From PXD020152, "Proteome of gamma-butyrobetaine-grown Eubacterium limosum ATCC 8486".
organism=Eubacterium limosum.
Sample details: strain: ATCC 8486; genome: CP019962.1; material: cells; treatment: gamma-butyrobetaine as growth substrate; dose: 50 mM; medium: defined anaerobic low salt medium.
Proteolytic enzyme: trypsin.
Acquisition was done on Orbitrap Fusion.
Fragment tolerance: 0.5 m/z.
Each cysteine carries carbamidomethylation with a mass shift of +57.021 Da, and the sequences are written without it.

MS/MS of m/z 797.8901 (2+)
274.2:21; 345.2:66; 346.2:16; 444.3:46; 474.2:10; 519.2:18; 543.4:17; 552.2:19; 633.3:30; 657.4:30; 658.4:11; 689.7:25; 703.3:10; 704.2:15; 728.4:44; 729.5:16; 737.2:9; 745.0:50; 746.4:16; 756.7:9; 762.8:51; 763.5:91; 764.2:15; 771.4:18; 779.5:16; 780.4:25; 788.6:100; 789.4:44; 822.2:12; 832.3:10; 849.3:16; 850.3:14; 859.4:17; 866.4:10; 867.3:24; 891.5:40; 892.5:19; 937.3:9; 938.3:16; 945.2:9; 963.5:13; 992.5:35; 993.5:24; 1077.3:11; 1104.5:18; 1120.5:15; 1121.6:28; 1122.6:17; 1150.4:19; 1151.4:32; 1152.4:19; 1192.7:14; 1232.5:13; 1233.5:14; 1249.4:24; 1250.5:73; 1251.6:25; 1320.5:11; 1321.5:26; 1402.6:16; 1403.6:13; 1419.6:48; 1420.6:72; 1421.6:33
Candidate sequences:
1) DSEAAQ[Deamidated]TYANVVAVR: 0.95
Modifications: deamidation on Q6; Formula: C67H107N19O26; Calculated mass: 1593.7635 Da; Matched intensity: 57%; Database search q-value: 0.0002; Measured neutral mass: 1593.766 Da; Residues whose order the peaks leave open: D1-A4
Peak assignments:
ion	m/z
y2	274.2
y3	345.2
y4	444.3
b5	474.2
y5	543.4
y6	657.4
y6 iso1	658.4
b7	704.2
y7	728.4
y7 iso1	729.5
precursor-H2O++	788.6
b8-H2O	849.3
b8	867.3
y8	891.5
y8 iso1	892.5
b9	938.3
y9	992.5
y9 iso1	993.5
y10	1121.6
y10 iso1	1122.6
b11	1151.4
b11 iso1	1152.4
y11	1192.7
b12-H2O	1232.5
b12-NH3	1233.5
b12	1250.5
b12 iso1	1251.6
b13	1321.5
b14-H2O	1402.6
b14-H2O iso1	1403.6
b14	1420.6
b14 iso1	1421.6